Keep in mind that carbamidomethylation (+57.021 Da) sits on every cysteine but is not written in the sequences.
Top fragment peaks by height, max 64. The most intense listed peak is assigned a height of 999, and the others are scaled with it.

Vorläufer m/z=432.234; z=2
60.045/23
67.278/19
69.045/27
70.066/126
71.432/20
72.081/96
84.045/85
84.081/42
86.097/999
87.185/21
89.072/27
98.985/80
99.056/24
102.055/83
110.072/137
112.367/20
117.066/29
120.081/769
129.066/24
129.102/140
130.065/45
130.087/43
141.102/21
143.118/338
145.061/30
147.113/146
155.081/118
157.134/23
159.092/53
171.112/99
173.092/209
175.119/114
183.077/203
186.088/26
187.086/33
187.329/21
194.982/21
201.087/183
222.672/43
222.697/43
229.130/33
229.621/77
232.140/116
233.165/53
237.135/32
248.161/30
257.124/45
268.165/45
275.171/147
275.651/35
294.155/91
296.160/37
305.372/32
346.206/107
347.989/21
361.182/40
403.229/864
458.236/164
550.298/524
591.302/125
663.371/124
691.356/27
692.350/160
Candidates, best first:
1. EALFGAGAK (0.99)
Share of listed intensity explained: 64%; Bonds covered: 6 of 8; Measured neutral mass: 862.453 Da; Stretches of unproven order: E1-A2, G7-A8
Matched peaks: 84.045 immonium E-H2O, 84.081 immonium K-NH3, 86.097 immonium L/I, 102.055 a1, 120.081 immonium F, 129.066 int. GA, 129.102 y1-H2O, 130.087 y1-NH3, 147.113 y1, 173.092 a2, 183.077 b2-H2O, 186.088 int. GAG, 201.087 b2, 257.124 int. GAGA, 275.171 y3, 275.651 y6++, 296.160 b3-H2O, 346.206 y4, 403.229 y5, 550.298 y6, 663.371 y7

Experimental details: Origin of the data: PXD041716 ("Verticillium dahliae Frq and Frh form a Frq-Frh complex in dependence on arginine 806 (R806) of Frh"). Sample organism: Verticillium dahliae JR2. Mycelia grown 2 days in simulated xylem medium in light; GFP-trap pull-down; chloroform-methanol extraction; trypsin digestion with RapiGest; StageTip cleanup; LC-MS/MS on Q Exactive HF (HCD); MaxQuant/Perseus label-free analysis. Experimental condition: strain: JR2; material: mycelium; medium: simulated xylem medium; time: 2 days; extract: GFP pull-down eluate. Proteolysis: trypsin. Spectra from Q Exactive HF. Fragment m/z values are singly charged equivalents where a charge could be assigned, and as recorded otherwise.